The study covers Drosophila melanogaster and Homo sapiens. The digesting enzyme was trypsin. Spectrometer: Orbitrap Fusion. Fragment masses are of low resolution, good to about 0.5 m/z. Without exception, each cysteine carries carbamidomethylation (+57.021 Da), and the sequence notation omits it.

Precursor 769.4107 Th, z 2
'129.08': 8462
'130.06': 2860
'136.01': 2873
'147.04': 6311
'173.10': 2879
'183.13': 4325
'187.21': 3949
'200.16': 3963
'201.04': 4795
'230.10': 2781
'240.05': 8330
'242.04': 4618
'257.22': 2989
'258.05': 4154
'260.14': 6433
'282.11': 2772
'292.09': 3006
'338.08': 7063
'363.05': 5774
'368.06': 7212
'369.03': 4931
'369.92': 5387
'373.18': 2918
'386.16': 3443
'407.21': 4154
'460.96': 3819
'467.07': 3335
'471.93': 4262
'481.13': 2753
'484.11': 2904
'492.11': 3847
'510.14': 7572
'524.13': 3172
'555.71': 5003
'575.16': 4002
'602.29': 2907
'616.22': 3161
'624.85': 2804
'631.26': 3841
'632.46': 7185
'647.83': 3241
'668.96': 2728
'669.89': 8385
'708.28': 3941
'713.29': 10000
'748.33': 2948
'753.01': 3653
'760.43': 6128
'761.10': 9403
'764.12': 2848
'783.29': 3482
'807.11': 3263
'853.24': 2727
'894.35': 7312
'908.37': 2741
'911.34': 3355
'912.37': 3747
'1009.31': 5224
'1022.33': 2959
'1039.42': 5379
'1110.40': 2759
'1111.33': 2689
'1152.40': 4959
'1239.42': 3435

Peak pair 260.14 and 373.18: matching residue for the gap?
A residue mass of 113.08, that of leucine or isoleucine (L/I), matches the observed gap of 113.04.

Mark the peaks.
- y1+, 147.04
- y2+, 260.14
- y3+, 373.18
- y5+, 575.16
- y7+, 783.29
- y8+, 911.34
- y9+, 1039.42
- b2+, 258.05
- b3+, 386.16
- y1-H2O+, 129.08
- b2-H2O+, 240.05
- b3-H2O+, 368.06
- b4-H2O+, 481.13
- a2+, 230.10
- precursor-H2O++, 760.43

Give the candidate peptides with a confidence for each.
EQQLQQAHAMLLK
ID confidence: almost certain, 99%
Alternatives: -

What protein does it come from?
Serine/threonine-protein kinase Tao (Tao, Q0KHQ5, Drosophila melanogaster), residues 753 to 765.

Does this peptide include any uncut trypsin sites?
There are none.

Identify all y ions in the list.
y1, y2, y3, y5, y7, y8 and y9.